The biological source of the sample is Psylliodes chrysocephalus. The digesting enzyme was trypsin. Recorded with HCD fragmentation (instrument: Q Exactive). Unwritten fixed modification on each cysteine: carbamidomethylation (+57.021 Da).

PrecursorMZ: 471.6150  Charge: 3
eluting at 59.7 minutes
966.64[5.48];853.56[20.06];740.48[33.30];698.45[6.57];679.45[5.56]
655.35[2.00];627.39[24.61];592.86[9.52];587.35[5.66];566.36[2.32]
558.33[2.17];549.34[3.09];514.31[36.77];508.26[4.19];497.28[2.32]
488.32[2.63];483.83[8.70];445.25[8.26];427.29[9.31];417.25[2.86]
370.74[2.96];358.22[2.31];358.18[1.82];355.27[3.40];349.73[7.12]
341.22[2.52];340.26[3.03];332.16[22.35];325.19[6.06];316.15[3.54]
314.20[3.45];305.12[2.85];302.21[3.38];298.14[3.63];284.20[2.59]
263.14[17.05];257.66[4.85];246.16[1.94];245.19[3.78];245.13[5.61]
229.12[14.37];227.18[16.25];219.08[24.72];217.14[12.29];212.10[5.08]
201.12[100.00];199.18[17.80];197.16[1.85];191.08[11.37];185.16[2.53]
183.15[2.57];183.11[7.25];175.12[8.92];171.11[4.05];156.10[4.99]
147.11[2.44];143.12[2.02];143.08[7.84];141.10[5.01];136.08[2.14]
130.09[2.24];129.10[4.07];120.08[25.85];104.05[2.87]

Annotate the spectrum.
175.12 is y1 +R; 417.25 is y3 +NK; 514.31 is y4 +P; 257.66 is y4++; 627.39 is y5 +L; 314.20 is y5++; 740.48 is y6 +I; 370.74 is y6++; 853.56 is y7 +I; 427.29 is y7++; 966.64 is y8 +I; 483.83 is y8++; 549.34 is y9++ +M; 592.86 is y10++ +S; 229.12 is b2 +DL; 316.15 is b3 +S; 497.28 is y4-NH3; 298.14 is b3-H2O; 655.35 is b6-H2O; 201.12 is a2; 191.08 is internal-SM-CO; 199.18 is internal-II-CO; 212.10 is internal-PN; 217.14 is internal-MI-CO; 219.08 is internal-SM; 227.18 is internal-II; 245.13 is internal-MI; 325.19 is internal-LPN; 332.16 is internal-LSM; 340.26 is internal-III; 358.22 is internal-MII; 445.25 is internal-LSMI; 104.05 is immonium M

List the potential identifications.
  DLSMIIILPNKR	secure, 99%

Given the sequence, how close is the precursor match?
The expected m/z is 471.6146, making the error +0.8 ppm.

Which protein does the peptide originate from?
Serpin domain-containing protein (PSYICH_LOCUS9422, A0A9P0D215), residues 288 to 299.

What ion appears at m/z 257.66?
The signal at m/z 257.66 is annotated y4++: the last 4 residues (PNKR), charge 2+.

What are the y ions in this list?
y1, y3, y4, y5, y6, y7, y8, y9 and y10.